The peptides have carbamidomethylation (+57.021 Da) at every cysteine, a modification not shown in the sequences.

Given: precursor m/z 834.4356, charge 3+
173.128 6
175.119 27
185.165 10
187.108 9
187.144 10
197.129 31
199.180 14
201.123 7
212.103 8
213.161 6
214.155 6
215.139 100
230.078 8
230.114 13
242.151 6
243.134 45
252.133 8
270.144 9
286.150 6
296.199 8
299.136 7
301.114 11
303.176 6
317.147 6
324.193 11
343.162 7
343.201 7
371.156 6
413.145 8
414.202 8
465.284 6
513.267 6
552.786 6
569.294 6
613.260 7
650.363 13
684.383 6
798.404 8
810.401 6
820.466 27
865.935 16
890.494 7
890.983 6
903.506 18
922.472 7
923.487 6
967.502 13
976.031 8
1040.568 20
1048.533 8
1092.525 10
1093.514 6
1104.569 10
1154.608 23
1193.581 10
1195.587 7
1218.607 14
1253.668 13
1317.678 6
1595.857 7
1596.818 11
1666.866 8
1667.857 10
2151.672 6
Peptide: EIVSTQIANDLVNHM(+15.99)GITFVQR
Assignment confidence: secure
Alternatives: -
Mods: oxidation on M15 | Chemical formula: C108H177N31O35S | Monoisotopic mass: 2500.2744 Da | Precursor mass error: +4.2 ppm | Explained intensity: 66% | Backbone bonds with an ion: 11 of 21 | Neutral mass: 2500.285 Da | Residues the ladder does not order: E1-I2, V3-Q6, A8-L11, G16-I17, T18-V20
Fragment annotation: [(215.139, "a2"), (243.134, "b2"), (820.466, "y7"), (175.119, "y1"), (1154.608, "y10-64"), (1040.568, "y9-64"), (903.506, "y8-64"), (865.935, "y15^2"), (1218.607, "y10"), (230.114, "int. TQ"), (967.502, "y8"), (1253.668, "y11-64"), (650.363, "y5"), (301.114, "int. AND"), (324.193, "b3-18"), (1104.569, "y9"), (1667.857, "y15-64 iso1"), (185.165, "int. IV-28"), (187.108, "int. VS"), (1666.866, "y15-64"), (212.103, "int. TQ-18"), (230.078, "int. ND"), (299.136, "int. STQ-18"), (343.162, "int. NDL"), (922.472, "y16^2"), (213.161, "int. IV"), (552.786, "y9^2"), (214.155, "int. QI-28"), (303.176, "y2"), (317.147, "int. STQ"), (1317.678, "y11"), (242.151, "int. QI"), (286.150, "y2-17")]

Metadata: Digestion enzyme: trypsin. Recorded with HCD fragmentation (instrument: Q Exactive).